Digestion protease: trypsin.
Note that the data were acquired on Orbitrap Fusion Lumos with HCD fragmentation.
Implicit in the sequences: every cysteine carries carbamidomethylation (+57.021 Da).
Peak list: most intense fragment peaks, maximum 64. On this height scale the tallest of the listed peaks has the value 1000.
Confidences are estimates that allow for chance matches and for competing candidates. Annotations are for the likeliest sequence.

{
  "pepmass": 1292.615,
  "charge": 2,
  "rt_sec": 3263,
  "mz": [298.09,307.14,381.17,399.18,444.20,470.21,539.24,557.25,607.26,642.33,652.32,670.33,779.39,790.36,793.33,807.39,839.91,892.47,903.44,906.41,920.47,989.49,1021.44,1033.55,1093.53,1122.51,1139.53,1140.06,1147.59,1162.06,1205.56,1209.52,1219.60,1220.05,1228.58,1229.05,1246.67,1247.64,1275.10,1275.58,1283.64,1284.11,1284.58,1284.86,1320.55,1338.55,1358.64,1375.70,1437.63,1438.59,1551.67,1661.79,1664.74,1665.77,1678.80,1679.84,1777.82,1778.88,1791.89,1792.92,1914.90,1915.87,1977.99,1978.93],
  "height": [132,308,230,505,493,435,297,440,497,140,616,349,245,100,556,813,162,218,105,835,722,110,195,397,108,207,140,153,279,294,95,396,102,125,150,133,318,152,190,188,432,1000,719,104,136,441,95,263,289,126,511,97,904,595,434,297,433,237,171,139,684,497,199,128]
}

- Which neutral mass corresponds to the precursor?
  Evaluating 2 × (m/z − 1.00728) gives 2583.215 Da.

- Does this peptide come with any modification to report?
  No, there is none to report.

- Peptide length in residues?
  22 residues long.

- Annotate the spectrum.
  precursor-NH3(2+) = 1284.11 | y14 = 1664.74 | y7 = 906.41 | b7 = 807.39 | b8 = 920.47 | y16 = 1914.90 | b6-H2O = 652.32 | y6 = 793.33 | y13 = 1551.67 | b3 = 399.18 | y4 = 607.26 | y3 = 444.20 | y11 = 1338.55 | b5 = 557.25 | b4 = 470.21 | b15 = 1678.80 | y15 = 1777.82 | b9 = 1033.55 | y10 = 1209.52 | b6 = 670.33 | b11 = 1246.67 | y2 = 307.14 | b5-H2O = 539.24 | y20(2+) = 1162.06 | y12 = 1437.63 | b10 = 1147.59 | b12 = 1375.70 | a7 = 779.39 | b3-H2O = 381.17 | a8 = 892.47 | y9 = 1122.51 | b18 = 1977.99 | y8 = 1021.44 | b16 = 1791.89 | b15(2+) = 839.91 | b20(2+) = 1139.53 | a6 = 642.33 | y11-H2O = 1320.55 | internal-HC = 298.09 | b18(2+) = 989.49 | y19(2+) = 1093.53 | b8-NH3 = 903.44 | b7-NH3 = 790.36 | b15-NH3 = 1661.79

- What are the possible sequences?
  NFHASIHILNVESTDIGEYHCK
Match confidence: firm, 99%